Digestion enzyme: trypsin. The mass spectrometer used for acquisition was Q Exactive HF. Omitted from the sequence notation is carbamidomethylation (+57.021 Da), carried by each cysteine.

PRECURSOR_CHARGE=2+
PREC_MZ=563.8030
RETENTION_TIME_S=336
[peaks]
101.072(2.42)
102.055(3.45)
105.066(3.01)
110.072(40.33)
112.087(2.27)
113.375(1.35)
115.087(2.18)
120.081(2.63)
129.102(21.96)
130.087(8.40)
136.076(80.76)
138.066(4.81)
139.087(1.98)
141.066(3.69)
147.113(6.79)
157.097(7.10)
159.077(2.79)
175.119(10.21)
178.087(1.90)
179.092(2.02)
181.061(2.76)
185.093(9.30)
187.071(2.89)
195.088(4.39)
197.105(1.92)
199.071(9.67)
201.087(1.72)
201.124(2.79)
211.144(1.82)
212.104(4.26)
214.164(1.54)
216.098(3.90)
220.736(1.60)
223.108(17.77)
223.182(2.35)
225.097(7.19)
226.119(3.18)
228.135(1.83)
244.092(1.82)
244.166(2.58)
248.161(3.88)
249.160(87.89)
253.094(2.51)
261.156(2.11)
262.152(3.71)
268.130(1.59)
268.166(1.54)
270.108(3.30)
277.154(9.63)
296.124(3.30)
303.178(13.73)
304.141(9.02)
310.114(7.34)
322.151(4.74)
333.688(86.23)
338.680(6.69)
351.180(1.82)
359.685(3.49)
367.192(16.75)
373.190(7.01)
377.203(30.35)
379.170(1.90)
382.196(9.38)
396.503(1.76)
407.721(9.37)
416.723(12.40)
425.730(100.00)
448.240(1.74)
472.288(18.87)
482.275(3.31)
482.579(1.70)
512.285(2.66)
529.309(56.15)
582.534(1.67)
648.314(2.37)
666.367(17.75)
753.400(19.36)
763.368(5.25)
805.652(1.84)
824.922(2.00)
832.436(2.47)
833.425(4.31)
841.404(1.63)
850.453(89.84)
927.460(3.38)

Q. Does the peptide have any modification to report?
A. No modification to report.

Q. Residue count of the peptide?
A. 10 residues.

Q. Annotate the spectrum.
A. 175.12 y(1) +R | 262.15 y(2) +S | 472.29 y(4) +PL | 529.31 y(5) +G | 666.37 y(6) +H | 333.69 y(6)(2+) | 753.40 y(7) +S | 377.20 y(7)(2+) | 850.45 y(8) +P | 425.73 y(8)(2+) | 482.28 y(9)(2+) +I | 277.15 b(2) +YI | 512.29 y(5)-NH3 | 832.44 y(8)-H2O | 833.43 y(8)-NH3 | 416.72 y(8)-H2O(2+) | 249.16 a(2) | 157.10 int PS-CO | 185.09 int PS | 195.09 int HG | 197.11 int SH-CO | 201.12 int LS | 211.14 int IP | 225.10 int SH | 268.17 int GPL | 304.14 int PSH-H2O | 322.15 int PSH | 379.17 int PSHG | 110.07 H immonium | 112.09 R-NH3 immonium | 136.08 Y immonium

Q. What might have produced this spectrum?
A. YIPSHGPLSR
Confidence: 99%

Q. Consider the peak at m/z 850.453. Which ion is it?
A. Identity of m/z 850.453: y(8) - the last 8 residues (PSHGPLSR), charge 1+.

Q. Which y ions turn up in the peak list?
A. y1, y2, y4, y5, y6, y7, y8 and y9.

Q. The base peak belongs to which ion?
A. Identity of m/z 425.730: y(8)(2+) - the last 8 residues (PSHGPLSR), charge 2+.

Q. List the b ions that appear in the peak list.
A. b2.